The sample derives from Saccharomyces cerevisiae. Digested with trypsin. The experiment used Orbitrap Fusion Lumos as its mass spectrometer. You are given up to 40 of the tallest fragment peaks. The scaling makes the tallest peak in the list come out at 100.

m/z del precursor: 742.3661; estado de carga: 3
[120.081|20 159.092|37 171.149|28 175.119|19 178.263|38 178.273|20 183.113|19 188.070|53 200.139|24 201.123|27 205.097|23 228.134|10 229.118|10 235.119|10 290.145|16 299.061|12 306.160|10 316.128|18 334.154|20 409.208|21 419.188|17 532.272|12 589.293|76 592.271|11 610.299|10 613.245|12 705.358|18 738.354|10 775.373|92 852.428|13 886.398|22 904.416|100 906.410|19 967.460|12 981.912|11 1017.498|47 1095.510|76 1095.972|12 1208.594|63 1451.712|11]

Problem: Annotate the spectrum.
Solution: immonium F at 120.081, immonium W at 159.092, y1 at 175.119, a2 at 201.123, b2 at 229.118, internal-PH at 235.119, y2 at 290.145, internal-EW at 316.128, y3 at 419.188, y4 at 532.272, y5 at 589.293, b5 at 592.271, internal-PHIFD at 610.299, b6 at 705.358, internal-PHIFDQ at 738.354, y6 at 775.373, b7 at 852.428, y7-H2O at 886.398, y7 at 904.416, b8 at 967.460, y8 at 1017.498, b9 at 1095.510, b10 at 1208.594

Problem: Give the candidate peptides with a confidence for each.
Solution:
* DIEPHIFDQLIEWGLEDR (near certain)